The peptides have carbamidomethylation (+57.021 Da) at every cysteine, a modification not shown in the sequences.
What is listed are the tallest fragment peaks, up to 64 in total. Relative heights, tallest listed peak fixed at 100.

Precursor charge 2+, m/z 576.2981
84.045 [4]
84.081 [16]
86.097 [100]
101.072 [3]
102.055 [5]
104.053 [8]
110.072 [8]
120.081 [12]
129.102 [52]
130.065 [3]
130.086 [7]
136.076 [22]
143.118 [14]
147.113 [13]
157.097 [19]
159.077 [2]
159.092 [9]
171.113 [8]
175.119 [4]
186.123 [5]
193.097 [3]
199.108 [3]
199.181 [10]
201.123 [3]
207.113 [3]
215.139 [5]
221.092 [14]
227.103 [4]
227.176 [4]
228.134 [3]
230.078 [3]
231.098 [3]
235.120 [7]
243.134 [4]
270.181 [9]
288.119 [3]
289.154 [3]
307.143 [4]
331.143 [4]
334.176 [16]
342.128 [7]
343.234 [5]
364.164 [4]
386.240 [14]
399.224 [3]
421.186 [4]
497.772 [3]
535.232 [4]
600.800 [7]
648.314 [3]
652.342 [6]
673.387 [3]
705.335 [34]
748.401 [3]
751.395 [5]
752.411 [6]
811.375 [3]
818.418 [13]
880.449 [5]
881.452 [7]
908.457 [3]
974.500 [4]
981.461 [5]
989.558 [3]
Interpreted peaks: 147.113 y1 +K; 364.164 y3 +CG; 421.186 y4 +G; 535.232 y5 +N; 648.314 y6 +L; 705.335 y7 +G; 818.418 y8 +I; 221.092 b2 +YG; 334.176 b3 +L; 129.102 y1-H2O; 130.086 y1-NH3; 186.123 y2-H2O; 193.097 a2; 143.118 int. GL-CO; 171.113 int. GL; 199.181 int. LI-CO; 227.176 int. LI; 228.134 int. LN; 84.081 imm. K-NH3; 86.097 imm. L/I; 136.076 imm. Y
Match: YGLIGLNGCGK [confident, 99%]
Modified residues: only the fixed ones
Calculated mass: 1150.5805 Da
Mass error: +1.0 ppm
From protein: ATP-binding cassette sub-family F member 2 (NEMVEDRAFT_v1g244883, A7SFE5)
Neutral mass: 1150.582 Da

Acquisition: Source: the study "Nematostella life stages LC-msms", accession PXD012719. The specimen is from Nematostella vectensis. Digestion: trypsin. Instrument: Q Exactive. Multiply charged fragments may be listed at their singly charged m/z, since the data were charge-deconvoluted.